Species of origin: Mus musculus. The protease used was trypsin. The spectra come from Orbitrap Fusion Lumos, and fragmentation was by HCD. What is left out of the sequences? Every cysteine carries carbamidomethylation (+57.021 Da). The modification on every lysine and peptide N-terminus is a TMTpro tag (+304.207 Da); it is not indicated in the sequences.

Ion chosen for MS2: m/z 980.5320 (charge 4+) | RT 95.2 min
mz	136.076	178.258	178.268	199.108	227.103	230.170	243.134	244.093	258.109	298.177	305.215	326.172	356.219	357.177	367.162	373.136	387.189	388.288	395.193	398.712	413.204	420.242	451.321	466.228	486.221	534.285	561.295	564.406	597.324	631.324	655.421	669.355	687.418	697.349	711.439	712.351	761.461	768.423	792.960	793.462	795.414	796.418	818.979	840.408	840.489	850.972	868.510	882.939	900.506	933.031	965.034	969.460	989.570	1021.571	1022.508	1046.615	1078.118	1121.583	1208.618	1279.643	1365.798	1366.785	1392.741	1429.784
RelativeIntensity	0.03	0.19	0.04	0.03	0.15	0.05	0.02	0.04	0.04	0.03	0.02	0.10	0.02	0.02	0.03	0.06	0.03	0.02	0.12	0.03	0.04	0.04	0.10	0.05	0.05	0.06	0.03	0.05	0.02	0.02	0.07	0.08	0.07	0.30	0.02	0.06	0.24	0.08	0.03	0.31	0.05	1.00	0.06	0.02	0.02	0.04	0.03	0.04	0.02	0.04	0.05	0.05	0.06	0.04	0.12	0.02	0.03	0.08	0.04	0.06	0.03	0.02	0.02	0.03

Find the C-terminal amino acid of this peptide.
Residue: lysine (K).

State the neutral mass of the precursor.
3918.099 Da, which is the difference m/z − 1.00728 multiplied by 4.

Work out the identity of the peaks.
* 451.321 = y1 +K
* 564.406 = y2 +L
* 711.439 = y3 +M[Oxidation]
* 356.219 = y3^2+
* 840.489 = y4 +E
* 687.418 = y6^2+ +TK
* 793.462 = y8^2+ +PD
* 850.972 = y9^2+ +D
* 900.506 = y10^2+ +V
* 965.034 = y11^2+ +E
* 1021.571 = y12^2+ +I
* 1078.118 = y13^2+ +I
* 420.242 = b1 +D
* 534.285 = b2 +N
* 697.349 = b3 +Y
* 796.418 = b4 +V
* 1022.508 = b6 +PE
* 1121.583 = b7 +V
* 1208.618 = b8 +S
* 1279.643 = b9 +A
* 1392.741 = b10 +L
* 655.421 = y6-CH4SO^2+
* 761.461 = y8-CH4SO^2+
* 818.979 = y9-CH4SO^2+
* 868.510 = y10-CH4SO^2+
* 933.031 = y11-CH4SO^2+
* 989.570 = y12-CH4SO^2+
* 669.355 = a3
* 768.423 = a4
* 199.108 = internal-PE-CO
* 227.103 = internal-PE
* 243.134 = internal-EI
* 244.093 = internal-DQ
* 258.109 = internal-QE
* 326.172 = internal-VPE
* 357.177 = internal-LDQ
* 373.136 = internal-DQE
* 387.189 = internal-EVSA
* 413.204 = internal-PEVS
* 486.221 = internal-LDQE
* 597.324 = internal-PEVSAL
* 136.076 = Imm-Y
* 305.215 = whole tag

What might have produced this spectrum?
#1 DNYVPEVSALDQEIIEVDPDTKEM[Oxidation]LK | probable